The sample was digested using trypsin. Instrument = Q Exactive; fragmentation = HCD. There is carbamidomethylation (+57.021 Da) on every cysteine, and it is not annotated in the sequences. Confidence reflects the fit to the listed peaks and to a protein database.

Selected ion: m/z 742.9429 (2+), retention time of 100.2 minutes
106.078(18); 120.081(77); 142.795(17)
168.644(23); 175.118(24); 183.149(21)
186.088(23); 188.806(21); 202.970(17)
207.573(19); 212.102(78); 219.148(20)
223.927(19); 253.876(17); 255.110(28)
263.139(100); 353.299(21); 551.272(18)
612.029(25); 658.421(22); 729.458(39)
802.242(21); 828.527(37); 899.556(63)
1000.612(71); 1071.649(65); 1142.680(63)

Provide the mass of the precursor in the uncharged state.
Neutral mass = 2 × (m/z − 1.00728) = 1483.871 Da.

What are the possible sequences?
ASAIAATAVASLVLAR [0.99]

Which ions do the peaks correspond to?
b3-H2O at 212.102 | y10 at 1000.612 | y11 at 1071.649 | y12 at 1142.680 | y9 at 899.556 | y7 at 729.458 | y8 at 828.527 | y1 at 175.118 | y6 at 658.421